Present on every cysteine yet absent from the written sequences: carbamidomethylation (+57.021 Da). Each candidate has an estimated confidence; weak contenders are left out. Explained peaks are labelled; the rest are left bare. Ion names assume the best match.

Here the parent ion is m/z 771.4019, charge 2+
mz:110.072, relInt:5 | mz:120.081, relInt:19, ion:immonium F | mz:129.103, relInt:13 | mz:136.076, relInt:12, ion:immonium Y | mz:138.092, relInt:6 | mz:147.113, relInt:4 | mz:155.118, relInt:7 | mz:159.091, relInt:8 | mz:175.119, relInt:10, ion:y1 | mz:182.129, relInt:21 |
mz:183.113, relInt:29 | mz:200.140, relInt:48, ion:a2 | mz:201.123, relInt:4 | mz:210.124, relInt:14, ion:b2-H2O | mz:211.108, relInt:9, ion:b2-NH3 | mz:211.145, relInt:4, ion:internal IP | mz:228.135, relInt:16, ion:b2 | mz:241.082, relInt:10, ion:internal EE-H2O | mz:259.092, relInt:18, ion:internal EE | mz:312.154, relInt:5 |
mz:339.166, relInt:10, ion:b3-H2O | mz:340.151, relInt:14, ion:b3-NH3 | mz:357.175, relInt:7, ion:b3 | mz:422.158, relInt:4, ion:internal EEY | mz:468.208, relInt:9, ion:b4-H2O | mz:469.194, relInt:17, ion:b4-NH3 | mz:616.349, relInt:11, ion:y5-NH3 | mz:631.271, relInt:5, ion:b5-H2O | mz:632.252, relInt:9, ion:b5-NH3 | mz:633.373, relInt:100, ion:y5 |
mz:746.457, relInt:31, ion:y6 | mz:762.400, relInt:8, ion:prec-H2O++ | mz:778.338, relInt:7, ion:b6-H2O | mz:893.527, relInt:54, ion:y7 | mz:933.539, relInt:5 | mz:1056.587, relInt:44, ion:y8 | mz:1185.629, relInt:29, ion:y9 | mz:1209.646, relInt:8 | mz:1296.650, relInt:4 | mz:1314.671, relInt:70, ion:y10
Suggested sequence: QVEEYFIPLTFR (firm)
Chemical formula: C74H108N16O20
Monoisotopic mass: 1540.7926 Da
Precursor mass error: -2.2 ppm
Bond coverage: 7 of 11
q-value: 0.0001
Protein match: Protein phosphatase PP2A regulatory subunit A (BJF96_g4544, A0A2J8EHM3)

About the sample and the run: Taxonomy: Verticillium dahliae JR2. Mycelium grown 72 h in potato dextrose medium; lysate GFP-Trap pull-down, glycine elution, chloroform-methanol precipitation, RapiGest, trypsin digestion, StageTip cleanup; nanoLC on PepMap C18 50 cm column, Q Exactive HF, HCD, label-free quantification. Conditions of this sample: strain: JR2; material: mycelium; medium: potato dextrose medium; time: 72 h growth; extract: GFP-Trap affinity pull-down. For digestion, trypsin was used. Note that the instrument was Q Exactive HF. Charge deconvolution was applied to those fragments whose charge was readable.